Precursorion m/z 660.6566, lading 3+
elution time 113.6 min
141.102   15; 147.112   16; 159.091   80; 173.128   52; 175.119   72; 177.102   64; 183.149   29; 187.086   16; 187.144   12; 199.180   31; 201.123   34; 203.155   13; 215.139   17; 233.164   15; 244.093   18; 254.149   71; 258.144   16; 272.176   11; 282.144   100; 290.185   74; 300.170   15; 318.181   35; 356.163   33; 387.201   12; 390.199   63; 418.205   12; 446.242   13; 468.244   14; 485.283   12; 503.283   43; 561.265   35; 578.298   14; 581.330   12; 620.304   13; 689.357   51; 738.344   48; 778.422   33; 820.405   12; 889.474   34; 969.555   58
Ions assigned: 147.112 = y1, 390.199 = y3, 503.283 = y4, 689.357 = y5, 889.474 = y7, 318.181 = b2, 446.242 = b3, 561.265 = b4, 258.144 = y2-H2O, 187.086 = y3-NH3++, 300.170 = b2-H2O, 177.102 = a1, 290.185 = a2, 173.128 = internal-LS-CO, 201.123 = internal-LS, 244.093 = internal-QD, 387.201 = internal-SLW, 159.091 = W immonium
Best match: (cam)-FLQDC(cam)QELSLWINEK
Estimated confidence: moderate, 75%
Precursor neutral mass: 1978.948 Da

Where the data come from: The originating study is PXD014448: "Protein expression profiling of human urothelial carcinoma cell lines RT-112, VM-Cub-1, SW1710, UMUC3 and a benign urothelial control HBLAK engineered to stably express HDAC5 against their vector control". Taxon: Homo sapiens. Digestion protease: trypsin. Mass spectrometer: Q Exactive. Fragmentation method: HCD.